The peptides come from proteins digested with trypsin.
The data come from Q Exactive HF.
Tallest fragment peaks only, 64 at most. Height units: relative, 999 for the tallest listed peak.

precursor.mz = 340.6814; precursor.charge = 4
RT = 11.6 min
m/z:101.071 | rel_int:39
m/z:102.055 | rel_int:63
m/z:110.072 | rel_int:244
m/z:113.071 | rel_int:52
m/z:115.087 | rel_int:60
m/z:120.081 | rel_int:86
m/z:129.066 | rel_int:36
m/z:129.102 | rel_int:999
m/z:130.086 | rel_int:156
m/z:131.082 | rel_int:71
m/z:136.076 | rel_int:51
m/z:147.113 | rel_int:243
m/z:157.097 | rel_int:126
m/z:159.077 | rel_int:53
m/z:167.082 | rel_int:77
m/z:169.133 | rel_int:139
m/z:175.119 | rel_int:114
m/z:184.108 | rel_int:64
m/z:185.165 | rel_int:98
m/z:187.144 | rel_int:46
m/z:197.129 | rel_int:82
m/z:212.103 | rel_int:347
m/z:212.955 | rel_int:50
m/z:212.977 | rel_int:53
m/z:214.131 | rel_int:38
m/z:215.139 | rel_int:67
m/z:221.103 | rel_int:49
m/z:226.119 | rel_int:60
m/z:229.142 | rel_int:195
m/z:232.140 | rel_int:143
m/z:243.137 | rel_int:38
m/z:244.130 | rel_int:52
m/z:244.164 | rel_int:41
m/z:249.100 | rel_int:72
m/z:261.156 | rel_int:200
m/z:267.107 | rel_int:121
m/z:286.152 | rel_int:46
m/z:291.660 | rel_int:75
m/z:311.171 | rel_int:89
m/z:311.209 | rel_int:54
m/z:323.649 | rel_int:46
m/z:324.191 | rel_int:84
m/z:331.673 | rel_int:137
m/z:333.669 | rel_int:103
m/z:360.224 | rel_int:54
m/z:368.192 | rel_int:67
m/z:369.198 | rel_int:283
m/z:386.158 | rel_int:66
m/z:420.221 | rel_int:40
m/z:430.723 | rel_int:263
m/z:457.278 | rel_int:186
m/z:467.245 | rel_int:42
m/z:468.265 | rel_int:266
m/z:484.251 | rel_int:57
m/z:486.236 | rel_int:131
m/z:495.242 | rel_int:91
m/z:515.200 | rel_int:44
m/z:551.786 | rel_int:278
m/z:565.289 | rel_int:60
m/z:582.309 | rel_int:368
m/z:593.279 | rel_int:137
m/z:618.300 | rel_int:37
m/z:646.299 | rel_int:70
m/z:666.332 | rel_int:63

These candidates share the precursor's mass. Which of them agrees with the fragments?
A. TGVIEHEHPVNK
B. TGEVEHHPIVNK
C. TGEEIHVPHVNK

The answer is A, TGVIEHEHPVNK.

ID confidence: almost certain, 99%
Ions assigned: immonium E = 102.055, immonium H = 110.072, y1-H2O = 129.102, y1-NH3 = 130.086, y2^2 = 131.082, y1 = 147.113, b2 = 159.077, y4^2 = 229.142, y2-NH3 = 244.130, y2 = 261.156, int. PVN = 311.171, y3 = 360.224, y9^3 = 368.192, y11^3 = 420.221, y7^2 = 430.723, y4 = 457.278, y8-H2O^2 = 486.236, y8^2 = 495.242, y9^2 = 551.786